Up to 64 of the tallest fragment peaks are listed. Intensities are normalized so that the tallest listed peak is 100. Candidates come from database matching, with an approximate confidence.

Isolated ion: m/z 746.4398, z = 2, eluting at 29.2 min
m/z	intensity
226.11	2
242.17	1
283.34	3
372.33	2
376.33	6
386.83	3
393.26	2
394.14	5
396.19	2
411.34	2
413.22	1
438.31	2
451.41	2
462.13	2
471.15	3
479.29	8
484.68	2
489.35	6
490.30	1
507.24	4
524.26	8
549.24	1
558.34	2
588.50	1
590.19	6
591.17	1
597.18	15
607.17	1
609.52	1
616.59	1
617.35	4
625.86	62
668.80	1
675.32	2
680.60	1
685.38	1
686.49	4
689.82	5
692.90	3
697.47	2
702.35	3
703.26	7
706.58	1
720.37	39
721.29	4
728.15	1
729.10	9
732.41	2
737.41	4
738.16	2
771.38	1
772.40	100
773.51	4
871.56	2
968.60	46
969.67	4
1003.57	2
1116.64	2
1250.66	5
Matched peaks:
376.33  y1+
489.35  y2+
772.40  y5+
968.60  y7+
597.18  y9++
1250.66  y10+
625.86  y10++
689.82  y11++
524.26  b5+
720.37  b7+
1003.57  b10+
1116.64  b11+
507.24  b5-NH3+
702.35  b7-H2O+
703.26  b7-NH3+
737.41  prec-H2O++
490.30  y2+ M+1
721.29  b7+ M+1
773.51  y5+ M+1
969.67  y7+ M+1
Top candidate: IQGPQPVPGEIK[TMT6plex]
Probability correct: 99%
Could also be: none in contention
Modifications: a TMT 6/10/11-plex tag on K12
Molecular formula: C65[13C]4H115N16[15N]O19
Share of listed intensity explained: 78%
Bond coverage: 7 of 11
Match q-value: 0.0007

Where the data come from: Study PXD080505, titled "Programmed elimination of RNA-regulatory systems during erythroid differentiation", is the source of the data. The study covers Homo sapiens and Mus musculus. The sample: material: sorted blood reticulocytes; method: TMT multiplexed, SPS-MS3 with FAIMS; fraction: BPRP fraction 08. Digest: trypsin. Fragmentation | CID. Expect fragment mass errors of up to 0.5 m/z.